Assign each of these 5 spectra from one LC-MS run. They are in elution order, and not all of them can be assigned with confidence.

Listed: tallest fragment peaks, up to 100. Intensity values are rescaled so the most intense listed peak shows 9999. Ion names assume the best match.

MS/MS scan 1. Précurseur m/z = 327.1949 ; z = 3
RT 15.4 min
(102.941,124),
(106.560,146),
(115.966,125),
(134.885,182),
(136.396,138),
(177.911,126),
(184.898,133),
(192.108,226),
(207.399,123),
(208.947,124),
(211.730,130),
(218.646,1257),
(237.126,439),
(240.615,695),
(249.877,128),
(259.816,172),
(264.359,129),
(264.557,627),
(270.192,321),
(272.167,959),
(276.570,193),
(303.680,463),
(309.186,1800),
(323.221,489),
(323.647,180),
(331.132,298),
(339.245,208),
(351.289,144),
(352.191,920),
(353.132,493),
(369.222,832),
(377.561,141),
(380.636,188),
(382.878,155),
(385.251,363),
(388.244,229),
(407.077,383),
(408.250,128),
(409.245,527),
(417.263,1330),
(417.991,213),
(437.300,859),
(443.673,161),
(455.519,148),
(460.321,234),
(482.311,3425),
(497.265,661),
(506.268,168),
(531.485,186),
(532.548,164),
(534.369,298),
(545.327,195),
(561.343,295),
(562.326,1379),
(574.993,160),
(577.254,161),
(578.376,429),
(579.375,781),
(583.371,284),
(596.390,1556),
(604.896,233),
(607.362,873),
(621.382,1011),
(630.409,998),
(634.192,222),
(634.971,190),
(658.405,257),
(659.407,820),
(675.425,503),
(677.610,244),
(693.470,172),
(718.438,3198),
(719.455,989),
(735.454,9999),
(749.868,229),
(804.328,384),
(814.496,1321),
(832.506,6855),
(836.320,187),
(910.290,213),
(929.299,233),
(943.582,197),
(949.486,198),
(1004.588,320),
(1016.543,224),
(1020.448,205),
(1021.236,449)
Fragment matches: y(2) 272.167, y(3) 369.222, y(4) 482.311, y(6) 735.454, y(7) 832.506, y(3)-NH3 352.191, y(5)-NH3 621.382, y(6)-NH3 718.438, y(7)-NH3^2 408.250, internal RL 270.192, internal PPRLP 561.343
Best hit: FPPRLPPR
Confidence: 90%
Competing matches: n/a
Theoretical neutral mass: 978.5763 Da
Bonds covered: 5 of 7

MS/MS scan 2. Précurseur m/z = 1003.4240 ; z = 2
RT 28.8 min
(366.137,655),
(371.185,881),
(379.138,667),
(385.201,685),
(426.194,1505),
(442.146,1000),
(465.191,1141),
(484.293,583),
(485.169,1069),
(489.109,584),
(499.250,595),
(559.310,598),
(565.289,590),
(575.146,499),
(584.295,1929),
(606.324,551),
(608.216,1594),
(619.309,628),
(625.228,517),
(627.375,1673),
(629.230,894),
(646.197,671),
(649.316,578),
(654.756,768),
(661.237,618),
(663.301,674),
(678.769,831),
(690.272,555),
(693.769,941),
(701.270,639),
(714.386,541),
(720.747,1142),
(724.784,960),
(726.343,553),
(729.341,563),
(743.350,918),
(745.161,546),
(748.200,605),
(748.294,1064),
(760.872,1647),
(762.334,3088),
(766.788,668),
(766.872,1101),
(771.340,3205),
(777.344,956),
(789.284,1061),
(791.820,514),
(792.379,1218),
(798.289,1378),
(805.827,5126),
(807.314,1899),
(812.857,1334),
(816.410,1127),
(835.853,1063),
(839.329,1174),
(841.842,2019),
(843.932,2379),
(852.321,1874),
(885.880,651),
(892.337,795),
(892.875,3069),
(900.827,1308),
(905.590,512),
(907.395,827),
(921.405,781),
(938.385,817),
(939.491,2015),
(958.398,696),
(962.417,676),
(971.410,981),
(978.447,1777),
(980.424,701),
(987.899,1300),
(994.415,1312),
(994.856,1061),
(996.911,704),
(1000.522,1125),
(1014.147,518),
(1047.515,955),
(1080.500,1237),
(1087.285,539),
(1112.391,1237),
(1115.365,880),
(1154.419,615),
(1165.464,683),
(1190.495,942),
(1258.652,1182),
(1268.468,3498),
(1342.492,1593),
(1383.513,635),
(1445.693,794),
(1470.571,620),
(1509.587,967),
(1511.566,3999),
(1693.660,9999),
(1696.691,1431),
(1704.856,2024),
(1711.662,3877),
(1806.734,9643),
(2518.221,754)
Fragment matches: b(9) 852.321, b(11) 1112.391, b(13) 1268.468, b(14) 1383.513, b(15) 1511.566, b(17) 1711.662, y(5)-NH3 606.324, b(17)-H2O 1693.660, b(18)-H2O 1806.734, p-H2O^2 994.415
Best hit: SASGESGEM[Oxidation]MEGVDQVTLY
Confidence: 45%
Competing matches: n/a

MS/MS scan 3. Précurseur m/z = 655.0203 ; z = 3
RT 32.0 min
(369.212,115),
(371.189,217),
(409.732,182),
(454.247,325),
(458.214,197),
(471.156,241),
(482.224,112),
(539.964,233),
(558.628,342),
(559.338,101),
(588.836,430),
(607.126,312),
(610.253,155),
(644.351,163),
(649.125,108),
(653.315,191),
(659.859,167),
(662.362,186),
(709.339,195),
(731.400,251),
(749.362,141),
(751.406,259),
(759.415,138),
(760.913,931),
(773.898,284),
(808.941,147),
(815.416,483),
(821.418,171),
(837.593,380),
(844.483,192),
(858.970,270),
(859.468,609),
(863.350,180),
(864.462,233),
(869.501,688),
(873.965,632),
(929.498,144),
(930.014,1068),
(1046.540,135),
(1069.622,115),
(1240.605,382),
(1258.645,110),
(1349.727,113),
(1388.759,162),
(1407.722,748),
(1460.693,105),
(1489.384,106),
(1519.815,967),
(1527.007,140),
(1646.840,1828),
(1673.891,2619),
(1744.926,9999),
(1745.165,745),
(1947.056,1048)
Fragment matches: -
Best hit: no reliable match

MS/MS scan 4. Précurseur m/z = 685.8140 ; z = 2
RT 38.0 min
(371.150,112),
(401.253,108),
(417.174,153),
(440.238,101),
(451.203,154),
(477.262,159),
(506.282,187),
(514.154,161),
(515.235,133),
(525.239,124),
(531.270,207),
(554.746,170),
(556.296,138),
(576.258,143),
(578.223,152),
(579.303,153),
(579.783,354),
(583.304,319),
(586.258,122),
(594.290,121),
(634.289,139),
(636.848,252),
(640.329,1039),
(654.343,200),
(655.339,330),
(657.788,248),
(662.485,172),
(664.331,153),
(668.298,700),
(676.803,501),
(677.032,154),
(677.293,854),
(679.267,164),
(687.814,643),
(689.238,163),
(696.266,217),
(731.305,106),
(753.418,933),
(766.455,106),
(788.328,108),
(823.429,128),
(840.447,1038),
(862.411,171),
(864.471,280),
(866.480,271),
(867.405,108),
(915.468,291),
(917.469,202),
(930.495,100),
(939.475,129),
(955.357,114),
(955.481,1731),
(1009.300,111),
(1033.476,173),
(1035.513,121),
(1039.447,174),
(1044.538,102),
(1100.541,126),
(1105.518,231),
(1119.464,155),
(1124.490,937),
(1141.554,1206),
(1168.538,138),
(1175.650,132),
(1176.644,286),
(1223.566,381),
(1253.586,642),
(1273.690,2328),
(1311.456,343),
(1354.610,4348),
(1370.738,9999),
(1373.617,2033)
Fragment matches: y(5) 583.304, y(6) 640.329, y(7) 753.418, y(8) 840.447, y(9) 955.481, y(10) 1141.554, b(6) 731.305, b(7) 788.328, y(8)-NH3 823.429, b(4)-NH3 514.154, p-H2O^2 676.803, p-NH3^2 677.293
Best hit: DNWDSLGSTFTK
Confidence: 99%
Competing matches: n/a
Theoretical neutral mass: 1369.6150 Da
Bonds covered: 6 of 11

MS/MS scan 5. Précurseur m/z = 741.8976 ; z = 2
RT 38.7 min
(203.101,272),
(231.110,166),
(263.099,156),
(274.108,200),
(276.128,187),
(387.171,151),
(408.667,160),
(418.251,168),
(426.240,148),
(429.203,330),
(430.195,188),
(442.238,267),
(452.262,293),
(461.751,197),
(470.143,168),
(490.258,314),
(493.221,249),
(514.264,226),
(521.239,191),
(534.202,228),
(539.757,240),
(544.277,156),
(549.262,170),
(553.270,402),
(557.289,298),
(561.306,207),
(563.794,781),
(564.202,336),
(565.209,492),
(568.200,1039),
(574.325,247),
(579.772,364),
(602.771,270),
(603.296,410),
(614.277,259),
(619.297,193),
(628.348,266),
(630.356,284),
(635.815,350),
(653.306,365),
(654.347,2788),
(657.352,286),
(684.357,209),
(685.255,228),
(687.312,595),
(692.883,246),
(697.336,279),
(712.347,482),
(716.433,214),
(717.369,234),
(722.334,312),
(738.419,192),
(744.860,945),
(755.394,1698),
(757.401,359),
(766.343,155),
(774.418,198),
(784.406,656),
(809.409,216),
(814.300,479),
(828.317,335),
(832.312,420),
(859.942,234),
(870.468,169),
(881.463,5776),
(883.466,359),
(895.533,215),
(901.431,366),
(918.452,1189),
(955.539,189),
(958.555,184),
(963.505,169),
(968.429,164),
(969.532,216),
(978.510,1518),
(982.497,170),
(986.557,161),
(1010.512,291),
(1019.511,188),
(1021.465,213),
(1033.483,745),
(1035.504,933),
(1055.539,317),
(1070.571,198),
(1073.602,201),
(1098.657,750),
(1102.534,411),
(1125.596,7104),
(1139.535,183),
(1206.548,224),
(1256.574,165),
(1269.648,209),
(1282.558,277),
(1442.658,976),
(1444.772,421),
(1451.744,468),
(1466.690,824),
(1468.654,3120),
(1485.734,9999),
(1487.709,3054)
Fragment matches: y(4) 426.240, y(7) 784.406, y(8) 881.463, y(9) 978.510, y(10) 1125.596, b(9) 1055.539
Best hit: RQAFPPPNFPGPR selected as M+2
Confidence: 25%
Competing matches: n/a

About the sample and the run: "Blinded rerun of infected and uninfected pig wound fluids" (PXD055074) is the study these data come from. Organism(s): Sus scrofa domesticus. Blinded re-analysis of 12 day-1 wound fluid samples from minipig partial thickness wounds that were infected with Staphylococcus aureus, Pseudomonas aeruginosa, or left uninfected (4 per group), to test whether the peptide extraction and LC-MS/MS peptidomics workflow is reproducible. Sample order was randomized and the key kept secret. The sample: material: wound fluid from dressing; time: 24 hours post infection (day 1); extract: endogenous peptides (30 kDa filtrate). Enzyme: trypsin. For these measurements the instrument was timsTOF HT.